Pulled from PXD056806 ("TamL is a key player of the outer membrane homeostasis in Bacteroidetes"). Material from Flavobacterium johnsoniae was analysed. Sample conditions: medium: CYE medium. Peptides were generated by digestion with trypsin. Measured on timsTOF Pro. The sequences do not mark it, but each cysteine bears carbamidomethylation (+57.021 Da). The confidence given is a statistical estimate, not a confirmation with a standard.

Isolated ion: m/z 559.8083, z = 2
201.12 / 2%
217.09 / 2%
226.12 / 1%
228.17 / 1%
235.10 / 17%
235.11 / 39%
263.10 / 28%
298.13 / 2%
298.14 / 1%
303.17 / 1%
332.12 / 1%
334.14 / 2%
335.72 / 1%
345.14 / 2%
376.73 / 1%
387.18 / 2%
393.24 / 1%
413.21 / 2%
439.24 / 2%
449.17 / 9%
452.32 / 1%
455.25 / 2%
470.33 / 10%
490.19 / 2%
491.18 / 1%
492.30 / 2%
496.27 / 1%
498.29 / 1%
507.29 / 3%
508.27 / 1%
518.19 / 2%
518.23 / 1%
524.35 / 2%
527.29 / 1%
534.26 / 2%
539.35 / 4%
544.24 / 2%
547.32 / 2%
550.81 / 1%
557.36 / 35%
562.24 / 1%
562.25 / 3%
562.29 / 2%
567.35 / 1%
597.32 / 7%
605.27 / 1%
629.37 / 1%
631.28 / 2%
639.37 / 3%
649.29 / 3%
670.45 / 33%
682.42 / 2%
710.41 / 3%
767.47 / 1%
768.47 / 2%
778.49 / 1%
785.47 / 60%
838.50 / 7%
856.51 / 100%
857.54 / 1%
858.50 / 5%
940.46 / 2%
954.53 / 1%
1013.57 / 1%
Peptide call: DFADLSPLIK
How sure: 99%
Modifications: none
Chemical formula: C52H83N11O16
Error: +0.1 ppm
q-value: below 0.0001
Measured neutral mass: 1117.602 Da
Explained peaks: 235.11 is a2, 263.10 is b2, 334.14 is b3, 335.72 is y6 2+, 393.24 is y7 2+, 449.17 is b4, 452.32 is y4-H2O, 470.33 is y4, 534.26 is a5, 539.35 is y5-H2O, 544.24 is b5-H2O, 550.81 is precursor-H2O 2+, 557.36 is y5, 562.25 is b5, 631.28 is b6-H2O, 649.29 is b6, 670.45 is y6, 767.47 is y7-H2O, 785.47 is y7, 838.50 is y8-H2O, 856.51 is y8